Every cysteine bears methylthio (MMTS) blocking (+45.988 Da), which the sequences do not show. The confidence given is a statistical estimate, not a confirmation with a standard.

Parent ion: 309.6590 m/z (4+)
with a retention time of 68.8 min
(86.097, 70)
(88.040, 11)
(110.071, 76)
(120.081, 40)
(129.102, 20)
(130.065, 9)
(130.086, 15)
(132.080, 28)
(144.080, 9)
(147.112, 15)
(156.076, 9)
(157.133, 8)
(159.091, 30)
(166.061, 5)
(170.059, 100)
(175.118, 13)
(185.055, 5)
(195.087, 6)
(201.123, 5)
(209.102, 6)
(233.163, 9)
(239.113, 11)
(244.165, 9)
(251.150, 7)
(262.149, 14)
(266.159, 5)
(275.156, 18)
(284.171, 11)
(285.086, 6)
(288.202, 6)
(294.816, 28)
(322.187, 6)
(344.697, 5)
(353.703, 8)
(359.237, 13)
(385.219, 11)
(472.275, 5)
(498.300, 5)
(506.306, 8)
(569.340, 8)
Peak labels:
| m/z | ion |
|---|---|
| 147.112 | y1+ |
| 284.171 | y2+ |
| 385.219 | y3+ |
| 498.300 | y4+ |
| 569.340 | y5+ |
| 353.703 | y6++ |
| 129.102 | y1-H2O+ |
| 130.086 | y1-NH3+ |
| 266.159 | y2-H2O+ |
| 344.697 | y6-H2O++ |
| 322.187 | internal-LHA |
| 86.097 | imm(L/I) |
| 88.040 | imm(D) |
| 110.071 | imm(H) |
| 159.091 | imm(W) |
Putative peptide: WDDLHALTHK (99%)
Modified residues: none; Elemental formula: C56H82N16O16; Monoisotopic mass: 1234.6095 Da; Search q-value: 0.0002; Species: Saccharomyces cerevisiae; Measured neutral mass: 1234.607 Da; Residues whose order the peaks leave open: W1-L4

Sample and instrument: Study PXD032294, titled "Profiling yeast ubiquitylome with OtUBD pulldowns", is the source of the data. Derived from Saccharomyces cerevisiae. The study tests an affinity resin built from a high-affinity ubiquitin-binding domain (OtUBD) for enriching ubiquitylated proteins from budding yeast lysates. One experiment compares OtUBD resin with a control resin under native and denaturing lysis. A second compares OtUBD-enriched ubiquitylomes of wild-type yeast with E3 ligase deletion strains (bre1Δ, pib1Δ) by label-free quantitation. Recorded for this sample: material: whole cell lysate, affinity pulldown eluate; medium: YPD; time: mid-exponential phase. Cleavage enzyme: trypsin. The spectra were recorded on Q Exactive.